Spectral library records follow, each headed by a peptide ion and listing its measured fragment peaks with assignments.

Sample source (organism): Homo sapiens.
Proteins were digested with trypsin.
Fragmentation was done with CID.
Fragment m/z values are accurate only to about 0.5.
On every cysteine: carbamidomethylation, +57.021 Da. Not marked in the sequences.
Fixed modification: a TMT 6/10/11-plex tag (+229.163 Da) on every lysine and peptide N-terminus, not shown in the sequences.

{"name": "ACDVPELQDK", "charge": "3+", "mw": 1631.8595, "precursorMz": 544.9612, "masses": [230.17, 301.21, 310.33, 315.24, 333.54, 343.25, 359.27, 366.69, 376.28, 377.47, 414.24, 426.21, 427.25, 428.31, 451.00, 456.35, 468.15, 471.24, 473.27, 477.21, 479.87, 489.30, 490.25, 491.28, 492.32, 505.34, 507.68, 508.37, 513.25, 515.28, 522.78, 527.15, 528.70, 531.68, 533.18, 534.21, 536.19, 538.95, 572.00, 576.33, 584.35, 601.24, 612.26, 618.25, 619.24, 620.31, 629.59, 633.01, 675.20, 676.31, 713.26, 714.37, 729.52, 731.35, 746.34, 747.49, 859.44, 901.26, 902.30, 930.47, 931.50, 932.46, 933.41, 934.42], "heights": [483, 124, 128, 209, 178, 404, 98, 154, 857, 156, 156, 207, 119, 122, 199, 110, 232, 619, 98, 155, 779, 136, 120, 716, 139, 219, 344, 204, 219, 102, 99, 288, 468, 436, 182, 112, 866, 142, 173, 225, 136, 139, 98, 177, 540, 129, 208, 160, 1000, 239, 203, 144, 155, 100, 559, 144, 175, 303, 98, 227, 380, 260, 351, 259], "annotation": ["", "b1+", "y3++", "", "", "", "", "", "y1+", "y1+ 13C", "", "", "", "", "", "", "", "", "y2-H2O+", "", "y6++", "", "", "y2+", "y2+ 13C", "", "b7++", "", "", "", "", "", "", "", "", "", "", "p-H2O+++", "b8++", "b3+", "", "y3-H2O+", "", "", "y3+", "y3+ 13C", "b9++", "", "b4+", "b4+ 13C", "", "", "", "", "", "", "", "b6+", "b6+ 13C", "", "", "", "", ""]}
Posterior probability: 0.99

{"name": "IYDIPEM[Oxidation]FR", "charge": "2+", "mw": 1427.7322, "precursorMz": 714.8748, "masses": [230.11, 343.20, 376.32, 405.21, 433.18, 447.18, 469.12, 487.88, 506.17, 580.70, 584.16, 592.68, 616.27, 619.81, 620.57, 621.19, 622.23, 631.30, 639.56, 648.31, 653.81, 661.41, 662.31, 669.13, 674.59, 678.07, 679.11, 682.85, 688.26, 691.25, 692.35, 693.58, 695.09, 697.01, 698.25, 703.03, 705.91, 734.27, 735.38, 744.28, 745.47, 808.24, 809.28, 831.42, 876.30, 884.11, 960.45, 974.39, 975.37, 1022.53, 1086.42, 1103.41, 1160.49], "heights": [16, 21, 19, 16, 15, 13, 17, 11, 12, 113, 12, 23, 12, 11, 11, 261, 28, 11, 16, 47, 25, 14, 162, 14, 13, 12, 14, 1000, 13, 14, 11, 21, 27, 58, 19, 60, 121, 41, 10, 75, 12, 147, 23, 11, 12, 11, 25, 13, 27, 16, 28, 18, 24], "annotation": ["", "b1+", "", "", "", "", "", "", "", "", "", "", "", "", "", "b3+", "b3+ 13C", "", "", "", "", "", "", "", "", "", "", "", "", "", "", "", "y5+", "", "", "", "p-H2O++", "b4+", "b4+ 13C", "", "", "y6+", "y6+ 13C", "", "", "", "b6+", "", "", "", "y8+", "", ""]}
Posterior probability: 0.99